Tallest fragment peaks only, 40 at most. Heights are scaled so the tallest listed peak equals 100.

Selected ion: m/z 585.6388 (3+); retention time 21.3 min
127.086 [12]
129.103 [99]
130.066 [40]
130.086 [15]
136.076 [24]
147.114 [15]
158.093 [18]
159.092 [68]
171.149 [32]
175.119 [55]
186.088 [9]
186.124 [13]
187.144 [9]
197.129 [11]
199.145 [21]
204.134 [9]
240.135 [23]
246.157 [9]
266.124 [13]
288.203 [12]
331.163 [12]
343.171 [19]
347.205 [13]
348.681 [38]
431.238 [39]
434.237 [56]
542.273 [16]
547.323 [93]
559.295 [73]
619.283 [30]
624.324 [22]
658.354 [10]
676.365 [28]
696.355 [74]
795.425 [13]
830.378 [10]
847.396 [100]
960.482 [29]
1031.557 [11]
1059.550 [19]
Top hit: RADFELDLVHQANAR
Assignment confidence: secure
Other candidates: none found
Modified residues: none
Molecular formula: C75H119N25O24
Monoisotopic mass: 1753.8860 Da
Share of listed intensity explained: 48%
Bonds covered: 9 of 14
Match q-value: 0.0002
Protein's organism: Nitrospira moscoviensis
Matched peaks: 847.396 (b7), 696.355 (y6), 559.295 (y5), 175.119 (y1), 431.238 (y4), 348.681 (y6(2+)), 619.283 (b5), 960.482 (b8), 624.324 (y11-H2O(2+)), 1059.550 (b9), 343.171 (b3), 158.093 (y1-NH3), 542.273 (y5-NH3), 795.425 (y7), 266.124 (internal HQ), 1031.557 (a9), 246.157 (y2), 186.088 (internal AN)

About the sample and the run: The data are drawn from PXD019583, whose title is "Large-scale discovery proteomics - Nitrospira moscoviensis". The biological material was derived from Nitrospira moscoviensis. Experimental condition: strain: M-1; genome: NZ_CP011801.1; material: cells; medium: NOB mineral salts medium with nitrite; setting: membrane bioreactor, steady state; extract: membrane protein fraction (DDM solubilised). The enzyme used for digestion was trypsin. Instrument of acquisition: Q Exactive.